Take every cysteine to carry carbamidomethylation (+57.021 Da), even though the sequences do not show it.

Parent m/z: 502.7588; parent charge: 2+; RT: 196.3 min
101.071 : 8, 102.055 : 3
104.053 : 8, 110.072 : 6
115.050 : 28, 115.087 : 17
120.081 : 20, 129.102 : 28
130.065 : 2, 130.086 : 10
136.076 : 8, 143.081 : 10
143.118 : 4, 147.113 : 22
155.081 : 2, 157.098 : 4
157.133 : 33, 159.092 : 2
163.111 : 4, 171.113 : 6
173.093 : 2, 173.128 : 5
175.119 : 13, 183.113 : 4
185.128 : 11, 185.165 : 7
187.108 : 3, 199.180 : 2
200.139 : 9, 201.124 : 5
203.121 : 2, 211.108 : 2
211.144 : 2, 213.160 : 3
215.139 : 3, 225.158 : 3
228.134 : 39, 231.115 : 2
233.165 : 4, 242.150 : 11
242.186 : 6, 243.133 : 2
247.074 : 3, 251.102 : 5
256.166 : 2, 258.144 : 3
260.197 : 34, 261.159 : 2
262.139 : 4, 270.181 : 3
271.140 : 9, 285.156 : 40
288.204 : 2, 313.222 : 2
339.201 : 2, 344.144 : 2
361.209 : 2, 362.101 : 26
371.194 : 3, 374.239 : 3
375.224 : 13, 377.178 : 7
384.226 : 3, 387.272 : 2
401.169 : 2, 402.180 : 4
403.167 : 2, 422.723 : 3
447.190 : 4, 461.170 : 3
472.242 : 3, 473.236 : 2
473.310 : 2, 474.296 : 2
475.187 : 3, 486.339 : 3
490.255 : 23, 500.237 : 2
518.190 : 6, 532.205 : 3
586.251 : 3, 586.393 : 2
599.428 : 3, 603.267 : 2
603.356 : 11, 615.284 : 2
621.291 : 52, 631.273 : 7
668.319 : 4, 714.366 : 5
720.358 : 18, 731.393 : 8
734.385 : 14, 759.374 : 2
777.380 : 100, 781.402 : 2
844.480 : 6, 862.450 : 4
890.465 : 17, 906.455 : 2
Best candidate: [+43.0058]-ALGVMDDLK
Confidence: 0.99
Lower-ranked matches: nothing close
PTMs: carbamylation on the N-terminus
Chemical formula: C42H73N11O15S
Calculated mass: 1003.5008 Da
Precursor error: +2.2 ppm
Protein's organism: Homo sapiens
Observed mass: 1003.503 Da
Order taken from the database: none
Fragment assignments: 104.05 Imm-M | 115.05 b1 | 129.10 y1-H2O | 130.09 y1-NH3 | 143.12 int LG-CO | 147.11 y1 | 157.10 int GV | 171.11 int LG | 200.14 a2 | 203.12 int VM-CO | 228.13 b2 | 231.12 int VM | 242.19 y2-H2O | 247.07 int MD | 260.20 y2 | 270.18 int LGV | 285.16 b3 | 344.14 int DDL | 362.10 int MDD | 375.22 y3 | 384.23 b4 | 403.17 int GVMD | 461.17 int VMDD | 472.24 y4-H2O | 475.19 int MDDL | 490.26 y4 | 621.29 y5 | 720.36 y6 | 759.37 y7-H2O | 777.38 y7 | 890.47 y8

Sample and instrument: Sampled organism(s): Homo sapiens. Sample conditions: material: cell line; strain: SNU119. The protease here was trypsin. Fragmentation | HCD.